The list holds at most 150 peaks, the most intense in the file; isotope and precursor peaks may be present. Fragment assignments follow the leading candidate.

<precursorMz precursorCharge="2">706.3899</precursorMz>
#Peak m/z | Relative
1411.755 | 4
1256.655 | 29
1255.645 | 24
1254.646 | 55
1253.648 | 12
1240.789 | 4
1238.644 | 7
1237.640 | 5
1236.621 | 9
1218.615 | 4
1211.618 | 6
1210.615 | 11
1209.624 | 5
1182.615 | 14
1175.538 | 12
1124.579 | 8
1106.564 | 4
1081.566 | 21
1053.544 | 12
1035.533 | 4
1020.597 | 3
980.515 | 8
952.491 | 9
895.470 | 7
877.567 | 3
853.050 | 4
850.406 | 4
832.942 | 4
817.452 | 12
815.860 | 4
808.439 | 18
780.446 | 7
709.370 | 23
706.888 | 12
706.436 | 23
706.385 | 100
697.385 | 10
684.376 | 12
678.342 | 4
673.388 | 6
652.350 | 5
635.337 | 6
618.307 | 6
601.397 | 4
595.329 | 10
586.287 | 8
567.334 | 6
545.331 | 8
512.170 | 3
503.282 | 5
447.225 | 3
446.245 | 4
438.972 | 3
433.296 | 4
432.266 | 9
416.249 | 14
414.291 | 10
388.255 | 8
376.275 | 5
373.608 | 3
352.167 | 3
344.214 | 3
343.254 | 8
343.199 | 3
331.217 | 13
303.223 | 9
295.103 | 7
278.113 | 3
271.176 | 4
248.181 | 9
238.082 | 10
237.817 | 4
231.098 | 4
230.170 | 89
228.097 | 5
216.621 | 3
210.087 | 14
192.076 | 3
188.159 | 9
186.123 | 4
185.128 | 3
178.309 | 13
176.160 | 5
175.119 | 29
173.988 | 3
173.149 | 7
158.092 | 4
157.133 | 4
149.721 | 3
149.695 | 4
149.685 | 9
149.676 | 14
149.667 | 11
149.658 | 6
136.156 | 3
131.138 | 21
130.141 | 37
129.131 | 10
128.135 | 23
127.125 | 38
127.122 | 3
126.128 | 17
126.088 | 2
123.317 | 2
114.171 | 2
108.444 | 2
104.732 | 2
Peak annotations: 175.119 y1; 817.452 y9; 980.515 y10; 1081.566 y11; 331.217 b1; 432.266 b2; 595.329 b3; 652.350 b4; 709.370 b5; 808.439 b6; 895.470 b7; 952.491 b8; 1053.544 b9; 1124.579 b10; 158.092 y1-NH3; 271.176 y2-NH3; 343.199 y7-H2O 2+; 1035.533 b9-H2O; 1106.564 b10-H2O; 303.223 a1; 567.334 a3; 780.446 a6; 697.385 parent-H2O 2+; 706.385 parent 2+; 278.113 internal-YGG; 230.170 intact tag; 126.128 reporter; 127.122 reporter; 127.125 reporter; 128.135 reporter; 129.131 reporter; 130.141 reporter; 131.138 reporter; 706.888 parent 2+ iso1
Proposed peptide: (+229.16)-TTYGGVSGTAIR
How sure: high
Calculated monoisotopic mass: 1410.7670 Da | Precursor mass error: -1.2 ppm | Bonds covered: 11 of 11 | From protein: Dihydropyrimidine dehydrogenase [NADP(+)] (Dpyd, Q8CHR6) | Location: 760-771 | Organism: Mus musculus | Order taken from the database: none

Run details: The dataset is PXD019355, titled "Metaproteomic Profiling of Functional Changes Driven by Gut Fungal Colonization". Sample source (organism): Mus musculus. Recorded for this sample: material: jejunal tissue. Proteolytic enzyme: trypsin. Note that the data were acquired on Orbitrap Fusion Lumos with HCD fragmentation.